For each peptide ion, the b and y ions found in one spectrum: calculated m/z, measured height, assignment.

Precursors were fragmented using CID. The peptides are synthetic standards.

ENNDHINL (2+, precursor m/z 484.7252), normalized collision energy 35
244.093	97	b2
246.145	658	y2
358.136	24	b3
359.229	146	y3
362.156	97	b6++
363.182	49	y6++
419.178	999	b7++
420.204	390	y7++
473.163	73	b4
496.288	146	y4
610.222	73	b5
611.315	146	y5
723.306	366	b6
725.358	268	y6
837.349	171	b7
839.401	49	y7

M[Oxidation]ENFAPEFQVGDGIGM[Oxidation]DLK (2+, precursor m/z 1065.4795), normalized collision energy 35
375.224	10	y3
391.128	50	b3
510.755	10	y10++
522.259	20	y4
538.197	100	b4
579.281	120	y5
609.234	210	b5
692.365	10	y6
749.386	180	y7
761.366	70	y14++
796.885	50	y15++
835.329	30	b7
864.413	60	y8
870.419	20	y16++
921.435	360	y9
927.441	60	y17++
982.398	30	b8
991.962	10	y18++
1020.503	190	y10
1110.456	50	b9
1148.562	100	y11
1209.525	140	b10
1266.546	30	b11
1295.630	100	y12
1381.573	90	b12
1424.673	20	y13
1521.725	999	y14
1551.678	60	b14
1592.762	150	y15
1739.831	40	y16
1755.735	10	b16
1853.874	10	y17
1870.762	30	b17
1983.846	10	b18

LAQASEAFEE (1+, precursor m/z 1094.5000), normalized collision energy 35
384.224	20	b4
424.171	30	y3
471.256	20	b5
495.209	30	y4
600.299	120	b6
624.251	40	y5
671.336	260	b7
711.283	120	y6
782.320	120	y7
818.404	689	b8
910.379	130	y8
947.447	999	b9

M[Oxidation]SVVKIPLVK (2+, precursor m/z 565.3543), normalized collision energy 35
235.075	340	b2
246.181	240	y2
334.143	589	b3
349.252	10	y6++
359.265	30	y3
386.225	40	b7++
398.786	20	y7++
433.212	260	b4
442.767	40	b8++
448.321	150	y8++
456.318	759	y4
492.302	160	b9++
569.402	140	y5
674.391	370	b6
697.497	659	y6
771.443	20	b7
796.565	999	y7
884.527	420	b8
895.634	250	y8
982.666	80	y9
983.596	609	b9